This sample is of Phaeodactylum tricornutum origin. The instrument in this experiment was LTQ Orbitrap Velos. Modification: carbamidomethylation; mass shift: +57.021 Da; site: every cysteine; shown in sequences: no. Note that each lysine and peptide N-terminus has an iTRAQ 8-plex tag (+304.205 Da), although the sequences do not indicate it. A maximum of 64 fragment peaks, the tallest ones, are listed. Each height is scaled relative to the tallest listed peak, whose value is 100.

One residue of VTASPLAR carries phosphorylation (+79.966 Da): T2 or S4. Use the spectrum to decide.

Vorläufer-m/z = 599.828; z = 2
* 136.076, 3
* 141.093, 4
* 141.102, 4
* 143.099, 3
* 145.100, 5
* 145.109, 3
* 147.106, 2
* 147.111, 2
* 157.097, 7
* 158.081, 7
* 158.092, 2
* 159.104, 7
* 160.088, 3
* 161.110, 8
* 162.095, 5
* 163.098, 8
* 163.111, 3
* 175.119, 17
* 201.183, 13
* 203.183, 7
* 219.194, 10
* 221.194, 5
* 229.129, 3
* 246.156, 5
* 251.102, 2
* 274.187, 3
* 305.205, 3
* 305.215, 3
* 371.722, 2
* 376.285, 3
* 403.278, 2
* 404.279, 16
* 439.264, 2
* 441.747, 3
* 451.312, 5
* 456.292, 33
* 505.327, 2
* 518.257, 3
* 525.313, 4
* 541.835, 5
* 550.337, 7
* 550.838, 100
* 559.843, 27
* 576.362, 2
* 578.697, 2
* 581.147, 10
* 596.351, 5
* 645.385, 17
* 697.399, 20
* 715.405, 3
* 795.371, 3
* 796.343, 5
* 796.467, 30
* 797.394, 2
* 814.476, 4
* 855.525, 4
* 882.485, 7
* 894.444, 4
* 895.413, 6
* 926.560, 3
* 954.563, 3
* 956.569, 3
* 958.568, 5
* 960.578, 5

VTAS(+79.97)PLAR, with S4 as the site. The observation of b2 at 505.327 and b3 at 576.362 is consistent with S4 and inconsistent with T2.

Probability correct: 0.99
Fragment ions: 175.119 (y1); 246.156 (y2); 456.292 (y4); 795.371 (y7); 404.279 (b1); 505.327 (b2); 576.362 (b3); 158.092 (y1-NH3); 229.129 (y2-NH3); 439.264 (y4-NH3); 525.313 (y5-H3PO4); 596.351 (y6-H3PO4); 697.399 (y7-H3PO4); 645.385 (b4-H3PO4); 855.525 (b6-H3PO4); 926.560 (b7-H3PO4); 376.285 (a1); 550.838 (parent-H3PO4++); 305.215 (tag ion)